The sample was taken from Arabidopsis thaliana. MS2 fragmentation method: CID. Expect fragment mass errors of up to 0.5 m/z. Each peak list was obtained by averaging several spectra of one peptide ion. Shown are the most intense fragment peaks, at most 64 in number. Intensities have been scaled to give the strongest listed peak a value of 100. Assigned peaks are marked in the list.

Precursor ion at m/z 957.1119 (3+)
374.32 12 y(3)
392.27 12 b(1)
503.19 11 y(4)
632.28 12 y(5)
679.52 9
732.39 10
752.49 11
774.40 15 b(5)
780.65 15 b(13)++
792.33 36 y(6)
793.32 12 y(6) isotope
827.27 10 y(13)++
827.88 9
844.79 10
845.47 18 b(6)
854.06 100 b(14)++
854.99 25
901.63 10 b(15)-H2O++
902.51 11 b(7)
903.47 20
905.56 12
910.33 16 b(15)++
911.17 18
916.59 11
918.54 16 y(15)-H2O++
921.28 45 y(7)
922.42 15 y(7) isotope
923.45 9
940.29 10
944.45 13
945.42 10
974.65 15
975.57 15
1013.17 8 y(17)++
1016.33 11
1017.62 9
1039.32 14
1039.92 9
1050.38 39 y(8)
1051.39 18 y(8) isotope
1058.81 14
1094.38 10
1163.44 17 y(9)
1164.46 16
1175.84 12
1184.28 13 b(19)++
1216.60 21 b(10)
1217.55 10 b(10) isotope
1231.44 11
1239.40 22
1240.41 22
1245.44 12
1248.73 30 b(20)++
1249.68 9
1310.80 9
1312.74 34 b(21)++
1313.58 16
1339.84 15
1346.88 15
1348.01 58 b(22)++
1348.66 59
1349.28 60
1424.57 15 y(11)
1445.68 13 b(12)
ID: (+304.21)-SPADVAGNAETQNFLEEC(+57.02)EEQAR
Confidence in the match: 99%
Modified residues: an iTRAQ 8-plex tag on the N-terminus and carbamidomethylation on C18; Theoretical neutral mass: 2868.3139 Da; Share of listed intensity explained: 54%